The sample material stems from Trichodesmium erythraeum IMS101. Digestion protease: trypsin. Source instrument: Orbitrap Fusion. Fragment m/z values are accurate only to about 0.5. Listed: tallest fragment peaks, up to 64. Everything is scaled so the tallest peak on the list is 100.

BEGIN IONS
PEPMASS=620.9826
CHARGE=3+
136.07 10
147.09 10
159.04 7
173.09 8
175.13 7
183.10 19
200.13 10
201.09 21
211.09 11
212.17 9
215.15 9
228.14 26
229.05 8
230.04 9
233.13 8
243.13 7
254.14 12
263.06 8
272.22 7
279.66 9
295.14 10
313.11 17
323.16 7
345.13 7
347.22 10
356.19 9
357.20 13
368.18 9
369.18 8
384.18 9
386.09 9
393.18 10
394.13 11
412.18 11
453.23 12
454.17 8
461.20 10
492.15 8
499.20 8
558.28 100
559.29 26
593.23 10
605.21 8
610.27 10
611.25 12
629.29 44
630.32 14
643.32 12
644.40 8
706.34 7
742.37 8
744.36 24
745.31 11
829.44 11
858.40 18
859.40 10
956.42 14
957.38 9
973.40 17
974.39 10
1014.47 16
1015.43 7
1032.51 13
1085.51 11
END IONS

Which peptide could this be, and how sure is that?
  GTINLELFDNDAPNTVK (99%)

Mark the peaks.
558.28 (y5), 629.29 (y6), 228.14 (y2-H2O), 744.36 (y7), 858.40 (y8), 973.40 (y9), 956.42 (y9-NH3), 630.32 (y6 iso1), 611.25 (b6-NH3 or y6-H2O), 254.14 (b3-H2O), 643.32 (b12-H2O++), 745.31 (y7 iso1), 461.20 (y4), 347.22 (y3), 610.27 (b6-H2O), 974.39 (y9 iso1), 859.40 (y8 iso1), 147.09 (y1), 279.66 (y5++), 957.38 (y9-NH3 iso1), 368.18 (b4-H2O), 386.09 (b4), 499.20 (b5), 272.22 (b3), 159.04 (b2)